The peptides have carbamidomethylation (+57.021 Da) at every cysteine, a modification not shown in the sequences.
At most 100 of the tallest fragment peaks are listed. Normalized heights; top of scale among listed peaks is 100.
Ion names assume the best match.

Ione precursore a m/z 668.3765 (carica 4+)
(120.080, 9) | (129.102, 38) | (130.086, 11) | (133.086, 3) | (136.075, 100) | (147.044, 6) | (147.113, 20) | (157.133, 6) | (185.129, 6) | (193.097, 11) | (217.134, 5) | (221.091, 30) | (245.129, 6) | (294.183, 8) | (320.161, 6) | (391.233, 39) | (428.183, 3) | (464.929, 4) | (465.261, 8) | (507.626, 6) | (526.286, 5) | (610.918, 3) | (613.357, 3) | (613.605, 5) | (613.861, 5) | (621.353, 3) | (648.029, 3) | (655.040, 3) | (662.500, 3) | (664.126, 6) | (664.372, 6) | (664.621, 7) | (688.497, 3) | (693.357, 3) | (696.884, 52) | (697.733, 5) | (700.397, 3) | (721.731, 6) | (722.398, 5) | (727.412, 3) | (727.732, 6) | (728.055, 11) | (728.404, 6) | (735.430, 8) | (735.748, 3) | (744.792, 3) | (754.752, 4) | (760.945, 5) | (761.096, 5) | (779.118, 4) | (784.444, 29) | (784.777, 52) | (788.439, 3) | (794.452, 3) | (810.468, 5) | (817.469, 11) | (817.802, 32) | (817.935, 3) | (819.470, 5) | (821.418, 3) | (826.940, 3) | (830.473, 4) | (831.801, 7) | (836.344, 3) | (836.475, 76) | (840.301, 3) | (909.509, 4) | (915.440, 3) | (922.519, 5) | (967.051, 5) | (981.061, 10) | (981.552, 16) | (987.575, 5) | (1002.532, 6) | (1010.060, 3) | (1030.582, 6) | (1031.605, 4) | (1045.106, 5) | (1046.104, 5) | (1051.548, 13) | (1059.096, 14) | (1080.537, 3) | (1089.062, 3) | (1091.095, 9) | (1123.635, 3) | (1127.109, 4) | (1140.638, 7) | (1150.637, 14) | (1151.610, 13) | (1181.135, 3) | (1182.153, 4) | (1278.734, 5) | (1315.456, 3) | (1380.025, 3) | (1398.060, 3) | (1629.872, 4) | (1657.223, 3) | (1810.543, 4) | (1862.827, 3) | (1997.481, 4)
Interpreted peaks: y1 +K at 147.113; y2 +F at 294.183; y3 +P at 391.233; y12++ at 696.884; y12+++ at 464.929; y13++ +K at 760.945; y13+++ at 507.626; y14++ +V at 810.468; y18++ at 1046.104; y18+++ at 697.733; y19+++ +L at 735.430; y20+++ +F at 784.444; y21+++ +V at 817.469; y21++++ at 613.357; y22+++ +G at 836.475; b2 +YG at 221.091; b3 +V at 320.161; b8 at 922.519; b9 +E at 1051.548; b9++ at 526.286; b10 +V at 1150.637; b11 +K at 1278.734; b19++ at 1091.095; b19+++ at 727.732; b20++ +V at 1140.638; y1-H2O at 129.102; y1-NH3 at 130.086; y16-H2O++ at 909.509; a2 at 193.097; prec-NH3++++ at 664.126; internal-AI-CO at 157.133; internal-AI at 185.129; internal-PF-CO at 217.134; internal-PF at 245.129; immonium F at 120.080; immonium Y at 136.075; y21++++ M+1 at 613.605; y21++++ M+2 at 613.861; prec-NH3++++ M+1 at 664.372; prec-NH3++++ M+2 at 664.621; y20+++ M+1 at 784.777; y21+++ M+1 at 817.802
Candidate peptides:
#1 YGVFLRVSEVKPSYRNAITVPFK (99%)
Modified residues: none; Elemental formula: C126H196N32O32; Monoisotopic mass: 2669.4693 Da; Species: Homo sapiens

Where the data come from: Sample origin: Homo sapiens. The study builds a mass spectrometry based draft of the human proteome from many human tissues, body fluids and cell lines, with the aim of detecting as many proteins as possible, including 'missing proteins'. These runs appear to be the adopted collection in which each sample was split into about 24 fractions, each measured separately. Protease used: trypsin. Fragmentation used: HCD.